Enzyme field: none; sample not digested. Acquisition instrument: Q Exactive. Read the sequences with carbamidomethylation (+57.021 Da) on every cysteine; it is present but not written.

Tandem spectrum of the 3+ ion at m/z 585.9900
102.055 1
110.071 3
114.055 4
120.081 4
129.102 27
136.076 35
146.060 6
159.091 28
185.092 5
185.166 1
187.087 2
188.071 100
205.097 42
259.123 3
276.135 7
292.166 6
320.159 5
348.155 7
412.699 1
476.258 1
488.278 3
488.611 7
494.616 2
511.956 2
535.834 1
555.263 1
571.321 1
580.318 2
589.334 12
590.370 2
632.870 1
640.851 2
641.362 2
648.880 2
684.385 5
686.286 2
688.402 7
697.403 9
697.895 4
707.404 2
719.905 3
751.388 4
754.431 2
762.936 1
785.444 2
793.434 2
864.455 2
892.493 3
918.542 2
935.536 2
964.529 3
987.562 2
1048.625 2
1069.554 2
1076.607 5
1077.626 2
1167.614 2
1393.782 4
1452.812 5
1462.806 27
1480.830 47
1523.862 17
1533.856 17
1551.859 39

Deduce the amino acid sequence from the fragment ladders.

In neutral form, the 3+ precursor at m/z 585.9900 has a mass of 1754.948 Da.

y series, reading in from the C-terminus, initial value water plus a proton (19.018):
y1 205.097: +186.079 = W
y2 276.135: +71.038 = A
y? 686.286: +410.151 = a gap that this step does not resolve
y? 1167.614: +481.328 = a gap that this step does not resolve
Subtract the last y ion from the whole peptide (MH+): 588.34 = a gap that this step does not resolve

For the b series, read from the N-terminus and start from a proton (1.007):
b1 114.055: +113.048 = A with the terminal +42.01
b2 185.092: +71.037 = A
b3 348.155: +163.063 = Y
b4 476.258: +128.103 = K
b5 589.334: +113.076 = L/I
b6 688.402: +99.068 = V
b? 1393.782: +705.380 = a gap that this step does not resolve
b? 1480.830: +87.048 = S
b? 1551.859: +71.029 = A
Whole peptide (MH+, less water) minus the last b ion: 186.09 = W

The complement of y 686.286 lies 382.27 from b 688.402: a gap that this step does not resolve
The complement of y 686.286 lies 323.11 from b 1393.782: a gap that could be C(+57.02) + Y

From these steps alone: [Acetyl]-AAYKLV<382.27><323.11>SAW. L stands for leucine or isoleucine, which have the same mass.

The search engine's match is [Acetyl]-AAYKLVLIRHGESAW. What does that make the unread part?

382.27: LIR, 382.269 by calculation
323.11: HGE, 323.123 by calculation
Whole peptide: calculated 1754.947 Da, measured 1754.948.

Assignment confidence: 0.99
Labelled peaks:
  102.055 E immonium
  110.071 H immonium
  114.055 b1
  136.076 Y immonium
  159.091 W immonium
  185.092 b2
  187.087 y1-H2O
  205.097 y1
  276.135 y2
  292.166 int(YK)
  320.159 a3
  348.155 b3
  412.699 y7-H2O++
  476.258 b4
  535.834 b9++
  571.321 b5-H2O
  580.318 precursor-NH3+++
  589.334 b5
  632.870 b11++
  640.851 y11++
  686.286 y6
  688.402 b6
  697.403 b12++
  1167.614 y10
  1393.782 b12
  1462.806 b13-H2O
  1480.830 b13
  1523.862 a14
  1533.856 b14-H2O
  1551.859 b14